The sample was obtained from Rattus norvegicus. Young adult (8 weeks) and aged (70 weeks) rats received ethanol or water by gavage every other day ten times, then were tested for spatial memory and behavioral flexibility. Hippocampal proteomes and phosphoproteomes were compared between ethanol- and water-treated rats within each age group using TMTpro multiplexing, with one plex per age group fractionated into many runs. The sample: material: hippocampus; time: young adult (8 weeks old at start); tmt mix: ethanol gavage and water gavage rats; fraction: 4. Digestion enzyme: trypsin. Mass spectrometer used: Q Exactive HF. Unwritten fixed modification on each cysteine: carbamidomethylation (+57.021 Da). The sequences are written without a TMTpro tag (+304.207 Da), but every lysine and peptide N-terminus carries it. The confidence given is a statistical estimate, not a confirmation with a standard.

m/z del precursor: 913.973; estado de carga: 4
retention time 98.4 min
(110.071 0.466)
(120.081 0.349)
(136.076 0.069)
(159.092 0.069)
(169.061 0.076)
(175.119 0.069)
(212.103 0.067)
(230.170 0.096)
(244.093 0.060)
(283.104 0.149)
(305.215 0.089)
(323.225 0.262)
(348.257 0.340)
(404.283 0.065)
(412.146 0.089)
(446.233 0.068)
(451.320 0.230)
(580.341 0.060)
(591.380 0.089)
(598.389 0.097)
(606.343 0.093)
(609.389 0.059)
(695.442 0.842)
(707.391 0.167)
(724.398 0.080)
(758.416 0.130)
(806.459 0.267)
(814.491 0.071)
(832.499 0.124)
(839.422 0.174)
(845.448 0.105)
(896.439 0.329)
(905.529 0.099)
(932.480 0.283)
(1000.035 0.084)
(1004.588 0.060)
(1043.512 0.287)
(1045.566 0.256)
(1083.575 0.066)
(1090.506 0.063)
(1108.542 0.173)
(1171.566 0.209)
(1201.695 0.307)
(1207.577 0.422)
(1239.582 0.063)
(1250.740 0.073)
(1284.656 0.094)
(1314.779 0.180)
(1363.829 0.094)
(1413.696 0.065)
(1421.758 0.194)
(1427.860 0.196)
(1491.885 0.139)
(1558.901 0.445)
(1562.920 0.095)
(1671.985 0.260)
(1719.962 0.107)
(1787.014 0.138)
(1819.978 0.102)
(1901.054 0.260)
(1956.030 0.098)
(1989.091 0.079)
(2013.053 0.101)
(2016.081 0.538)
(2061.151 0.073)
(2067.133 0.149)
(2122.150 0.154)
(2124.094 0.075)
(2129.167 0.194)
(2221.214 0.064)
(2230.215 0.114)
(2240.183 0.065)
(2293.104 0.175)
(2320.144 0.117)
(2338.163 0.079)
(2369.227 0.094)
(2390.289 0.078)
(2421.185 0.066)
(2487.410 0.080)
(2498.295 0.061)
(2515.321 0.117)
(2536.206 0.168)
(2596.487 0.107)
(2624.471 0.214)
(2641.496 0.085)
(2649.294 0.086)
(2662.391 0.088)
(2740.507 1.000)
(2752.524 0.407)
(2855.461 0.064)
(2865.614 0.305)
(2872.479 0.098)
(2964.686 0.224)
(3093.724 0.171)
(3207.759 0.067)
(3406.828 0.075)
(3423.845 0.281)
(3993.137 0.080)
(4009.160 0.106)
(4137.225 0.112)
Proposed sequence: GTFNDGFQIEVQGHTDELWGLATHPFK
Estimated confidence: very high, 99%
PTMs: only the fixed ones | Monoisotopic mass: 3651.8607 Da | Share of listed intensity explained: 28% | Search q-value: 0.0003 | From protein: Echinoderm microtubule-associated protein-like 4 (Eml4, A0A0G2K2Z0) | Species: Rattus norvegicus | Observed mass: 3651.863 Da
Matched peaks: imm H 110.071, imm F 120.081, imm W 159.092, intact tag 305.215, y1 451.320, y2 598.389, y3 695.442, b4 724.398, y4-18 814.491, y4 832.499, b5 839.422, b6 896.439, y6 1004.588, b7 1043.512, b17^2+ 1090.506, b8 1171.566, b9 1284.656, b10 1413.696, y14 1956.030, y15 2013.053, y16-17 2124.094, y17 2240.183, b18 2293.104, y18 2369.227, b20 2536.206, b21 2649.294